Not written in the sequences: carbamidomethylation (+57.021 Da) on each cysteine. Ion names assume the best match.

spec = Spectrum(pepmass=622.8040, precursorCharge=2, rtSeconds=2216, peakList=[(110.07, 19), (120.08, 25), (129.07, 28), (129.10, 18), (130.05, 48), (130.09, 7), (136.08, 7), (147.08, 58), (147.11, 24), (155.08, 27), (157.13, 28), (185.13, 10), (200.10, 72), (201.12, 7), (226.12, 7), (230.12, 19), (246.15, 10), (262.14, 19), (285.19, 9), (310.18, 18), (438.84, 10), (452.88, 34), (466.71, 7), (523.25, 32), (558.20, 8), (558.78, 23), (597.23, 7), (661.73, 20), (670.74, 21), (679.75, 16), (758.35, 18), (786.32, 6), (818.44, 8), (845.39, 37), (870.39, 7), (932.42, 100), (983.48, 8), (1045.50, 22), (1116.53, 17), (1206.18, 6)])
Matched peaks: H immonium 110.07; b2 129.07; y1-H2O 129.10; y1-NH3 130.09; y1 147.11; internal-AI-CO 157.13; internal-AI 185.13; b3 200.10; internal-IS 201.12; y2 262.14; y8²⁺ 466.71; y9²⁺ 523.25; y10²⁺ 558.78; y6 758.35; y7 845.39; b9 870.39; y8 932.42; y9 1045.50; y10 1116.53
Rank 1: GAAISSHMDIDK (confidence 99%)
PTMs: none
Formula: C51H85N15O19S
Monoisotopic mass: 1243.5867 Da
Intensity explained: 57%
Bond coverage: 8 of 11
Taxon: Homo sapiens
Observed mass: 1243.593 Da

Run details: Taxon: Homo sapiens. These are HCD spectra.